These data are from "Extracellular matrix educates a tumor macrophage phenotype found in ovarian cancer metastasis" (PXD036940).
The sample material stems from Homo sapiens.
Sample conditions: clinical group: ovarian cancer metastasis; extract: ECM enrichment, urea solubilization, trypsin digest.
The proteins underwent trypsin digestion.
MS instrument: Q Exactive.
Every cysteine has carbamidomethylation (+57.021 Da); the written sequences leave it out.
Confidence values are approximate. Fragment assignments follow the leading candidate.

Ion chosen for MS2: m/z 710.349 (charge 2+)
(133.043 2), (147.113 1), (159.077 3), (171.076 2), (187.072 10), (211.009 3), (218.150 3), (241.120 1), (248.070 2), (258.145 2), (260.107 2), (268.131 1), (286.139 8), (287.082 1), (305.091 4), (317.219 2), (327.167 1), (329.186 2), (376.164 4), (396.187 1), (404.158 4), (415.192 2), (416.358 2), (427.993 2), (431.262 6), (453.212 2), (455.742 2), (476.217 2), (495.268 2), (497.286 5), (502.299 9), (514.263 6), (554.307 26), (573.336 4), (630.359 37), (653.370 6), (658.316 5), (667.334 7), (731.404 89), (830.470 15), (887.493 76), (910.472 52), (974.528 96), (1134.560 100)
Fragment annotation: 1134.560 -> y12+ | 974.528 -> y11+ | 731.404 -> y8+ | 887.493 -> y10+ | 630.359 -> y7+ | 830.470 -> y9+ | 187.072 -> b2+ | 502.299 -> y5+ | 286.139 -> b3+ | 431.262 -> y4+ | 573.336 -> y6+ | 404.158 -> int. VCSG | 305.091 -> int. CSG | 159.077 -> a2+ | 218.150 -> y2+ | 133.043 -> immonium C(cam) | 260.107 -> int. VC | 317.219 -> y3+ | 258.145 -> a3+ | 248.070 -> int. CS | 287.082 -> int. CSG-H2O | 147.113 -> y1+ | 268.131 -> b3-H2O+
Sequence: DAVCSGVTGAANVAK [99%]
Modifications: only the fixed ones
Elemental formula: C57H98N18O22S
Intensity explained: 78%
Bond coverage: 13 of 14
From protein: Perilipin-4 (PLIN4, Q96Q06)
Organism: Homo sapiens
Stretches of unproven order: D1-A2